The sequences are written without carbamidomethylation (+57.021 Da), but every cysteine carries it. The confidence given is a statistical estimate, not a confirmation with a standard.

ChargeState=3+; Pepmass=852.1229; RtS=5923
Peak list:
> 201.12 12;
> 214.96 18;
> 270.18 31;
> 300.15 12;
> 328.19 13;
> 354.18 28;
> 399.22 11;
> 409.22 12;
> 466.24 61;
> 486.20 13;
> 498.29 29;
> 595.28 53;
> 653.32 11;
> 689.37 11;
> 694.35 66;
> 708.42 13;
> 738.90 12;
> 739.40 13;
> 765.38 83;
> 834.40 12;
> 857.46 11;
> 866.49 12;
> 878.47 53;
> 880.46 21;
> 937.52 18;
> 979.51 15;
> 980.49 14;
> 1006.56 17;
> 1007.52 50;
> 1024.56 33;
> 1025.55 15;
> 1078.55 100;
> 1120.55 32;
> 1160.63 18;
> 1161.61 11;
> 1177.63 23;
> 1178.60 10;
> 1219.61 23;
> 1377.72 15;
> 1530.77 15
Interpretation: VAVLDPLGTASPAGQVAELAVEGSFR (near certain)
Formula: C113H184N30O37
Monoisotopic mass: 2553.3439 Da
Mass error: +1.2 ppm
Bond coverage: 16 of 25
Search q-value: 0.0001
Order taken from the database: V1-V3, L4-D5, G8-T9, P12-Q15, S24-R26
Identified fragments: [(1078.55, "y10"), (765.38, "y7"), (694.35, "y6"), (466.24, "y4"), (595.28, "y5"), (878.47, "y8"), (1007.52, "y9"), (1024.56, "b11"), (270.18, "b3"), (498.29, "b5"), (354.18, "int. PAGQ"), (1177.63, "y11"), (1219.61, "y25-17(2+)"), (937.52, "b10"), (1006.56, "b11-18"), (1377.72, "b15"), (1530.77, "y15"), (980.49, "y20(2+)"), (328.19, "int. VLD"), (708.42, "b7"), (866.49, "b9"), (300.15, "int. VAE"), (409.22, "y3"), (399.22, "int. AVLD")]

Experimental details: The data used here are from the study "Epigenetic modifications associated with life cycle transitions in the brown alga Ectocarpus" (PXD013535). Organism(s): Ectocarpus siliculosus. Conditions of this sample: strain: Ec32; material: histones from isolated nuclei; extract: acid-extracted histones, SDS-PAGE gel band, protease digest. Digestion enzyme: trypsin. These are HCD spectra acquired on Q Exactive HF-X.